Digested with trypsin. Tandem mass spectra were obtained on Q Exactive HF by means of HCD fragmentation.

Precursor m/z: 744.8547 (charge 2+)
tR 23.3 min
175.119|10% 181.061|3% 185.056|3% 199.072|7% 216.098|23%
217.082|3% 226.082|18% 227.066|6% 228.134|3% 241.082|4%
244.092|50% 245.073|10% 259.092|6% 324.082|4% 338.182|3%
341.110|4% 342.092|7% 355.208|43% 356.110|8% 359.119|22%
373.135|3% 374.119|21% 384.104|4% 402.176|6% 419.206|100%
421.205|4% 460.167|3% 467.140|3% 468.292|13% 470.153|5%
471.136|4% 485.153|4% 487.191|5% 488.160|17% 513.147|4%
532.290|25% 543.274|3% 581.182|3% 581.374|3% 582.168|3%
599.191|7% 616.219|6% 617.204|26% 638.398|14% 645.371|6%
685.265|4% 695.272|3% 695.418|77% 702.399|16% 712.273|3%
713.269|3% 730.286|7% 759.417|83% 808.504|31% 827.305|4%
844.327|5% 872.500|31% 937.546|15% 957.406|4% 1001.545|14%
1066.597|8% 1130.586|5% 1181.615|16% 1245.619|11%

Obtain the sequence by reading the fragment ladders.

The precursor is at m/z 744.8547, its charge is 2+, and its neutral mass is 1487.695 Da.

The y series is read from the C-terminus and starts from water plus a proton (19.018):
y1 175.119: +156.101 = R
y3 419.206: +244.087 = tentatively D + E, or M(+15.99) + P, order unknown
y4 532.290: +113.084 = L/I
y5 645.371: +113.081 = L/I
y6 702.399: +57.028 = G
y7 759.417: +57.018 = G
y8 872.500: +113.083 = L/I
y9 1001.545: +129.045 = E
y10 1130.586: +129.041 = possibly E
y11 1245.619: +115.033 = D
End of the y ladder to MH+: 243.08 = tentatively D + Q, or E + N, or G + W, order unknown

For the b series, read from the N-terminus and start from a proton (1.007):
b2 244.092: +243.085 = tentatively D + Q, or E + N, or G + W, order unknown
b3 359.119: +115.027 = D
b4 488.160: +129.041 = possibly E
b5 617.204: +129.044 = E
b6 730.286: +113.082 = L/I
b? 844.327: +114.041 = possibly N, or G + G
b? 957.406: +113.079 = L/I

That gives <243.085>D<129.041>ELGGLL<244.087>R; these steps do not settle the rest. Each L may be isoleucine.

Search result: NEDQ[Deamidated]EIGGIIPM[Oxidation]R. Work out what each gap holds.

NE weighs 243.086, for the gap of 243.085.
Q[Deamidated] weighs 129.043, for the gap of 129.041.
PM[Oxidation] weighs 244.088, for the gap of 244.087.
The peptide's calculated mass is 1487.693 Da.

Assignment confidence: almost certain, 98%
Peaks accounted for: 175.12 y1, 216.10 a2, 226.08 b2-H2O, 227.07 b2-NH3, 228.13 IGG internal, 241.08 Q[Deamidated]E-H2O internal, 244.09 b2, 259.09 Q[Deamidated]E internal, 341.11 b3-H2O, 342.09 b3-NH3, 355.21 y3-CH4SO, 356.11 EDQ[Deamidated]-H2O internal, 359.12 b3, 374.12 EDQ[Deamidated] internal, 402.18 y3-NH3, 419.21 y3, 460.17 a4, 468.29 y4-CH4SO, 470.15 b4-H2O, 471.14 b4-NH3, 488.16 b4, 532.29 y4, 581.37 y5-CH4SO, 599.19 b5-H2O, 617.20 b5, 638.40 y6-CH4SO, 645.37 y5, 695.42 y7-CH4SO, 702.40 y6, 712.27 b6-H2O, 713.27 b6-NH3, 730.29 b6, 759.42 y7, 808.50 y8-CH4SO, 827.31 b8-NH3, 844.33 b8, 872.50 y8, 937.55 y9-CH4SO, 957.41 b9, 1001.55 y9, 1130.59 y10, 1181.62 y11-CH4SO, 1245.62 y11